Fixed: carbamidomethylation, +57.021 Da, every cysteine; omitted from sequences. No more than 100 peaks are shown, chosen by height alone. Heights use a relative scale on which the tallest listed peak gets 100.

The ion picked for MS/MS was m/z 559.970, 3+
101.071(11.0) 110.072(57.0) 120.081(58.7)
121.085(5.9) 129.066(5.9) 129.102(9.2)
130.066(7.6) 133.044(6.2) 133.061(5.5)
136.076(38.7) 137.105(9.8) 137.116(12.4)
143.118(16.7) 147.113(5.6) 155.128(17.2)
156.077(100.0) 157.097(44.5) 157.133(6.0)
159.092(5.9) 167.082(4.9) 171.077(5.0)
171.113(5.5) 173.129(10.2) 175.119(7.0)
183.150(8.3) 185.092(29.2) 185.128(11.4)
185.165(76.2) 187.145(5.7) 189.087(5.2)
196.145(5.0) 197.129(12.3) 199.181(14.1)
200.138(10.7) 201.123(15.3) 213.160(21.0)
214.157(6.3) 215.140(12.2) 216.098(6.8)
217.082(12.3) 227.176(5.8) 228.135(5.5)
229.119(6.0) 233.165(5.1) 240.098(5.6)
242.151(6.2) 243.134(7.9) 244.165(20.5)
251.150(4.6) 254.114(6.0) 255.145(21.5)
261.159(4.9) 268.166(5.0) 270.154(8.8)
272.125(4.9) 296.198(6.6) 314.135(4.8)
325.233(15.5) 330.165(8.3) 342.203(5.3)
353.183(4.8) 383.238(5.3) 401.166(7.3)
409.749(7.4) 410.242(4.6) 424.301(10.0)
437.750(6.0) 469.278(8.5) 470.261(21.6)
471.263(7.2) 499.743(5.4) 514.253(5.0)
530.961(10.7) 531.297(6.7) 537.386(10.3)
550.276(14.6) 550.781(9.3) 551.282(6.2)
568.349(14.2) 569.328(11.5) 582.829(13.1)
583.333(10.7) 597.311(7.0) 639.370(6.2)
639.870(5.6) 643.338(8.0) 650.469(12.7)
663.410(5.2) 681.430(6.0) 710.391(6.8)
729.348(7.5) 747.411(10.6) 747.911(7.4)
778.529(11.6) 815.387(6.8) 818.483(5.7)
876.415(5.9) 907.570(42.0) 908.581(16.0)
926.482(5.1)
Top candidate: SPSELFAQHIVTIVH, very strong
Mods: none; Chemical formula: C77H120N20O22; Backbone bonds with an ion: 11 of 14; Source protein: Thyroid hormone receptor-associated protein 3 (THRAP3, Q9Y2W1); Taxon: Homo sapiens; Observed mass: 1676.888 Da; Residues the ladder does not order: F6-Q8, T12-I13
Assignments: 156.08 y1 | 120.08 imm. F | 110.07 imm. H | 157.10 a2 | 185.09 b2 | 255.15 y2 | 568.35 y5 | 582.83 y10++ | 101.07 imm. Q | 583.33 y10++ isotope | 530.96 y14+++ | 747.41 y13++ | 469.28 y4 | 330.17 SEL internal | 409.75 y7++ | 747.91 y13++ isotope | 401.17 b4 | 531.30 y14+++ isotope | 639.37 y11++ | 254.11 b3-H2O | 681.43 y6 | 121.09 imm. F isotope | 818.48 y7 | 639.87 y11++ isotope | 663.41 y6-H2O | 514.25 b5 | 272.13 b3 | 167.08 b2-H2O | 314.14 PSE internal

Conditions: The origin of the sample is Homo sapiens. Sample details: material: formalin-fixed paraffin-embedded tumor tissue; clinical group: diffuse large B-cell lymphoma; mixed: patient tumor and super-SILAC cell line standard; extract: tryptic peptides, strong anion exchange fractionation. The experiment used HCD for fragmentation.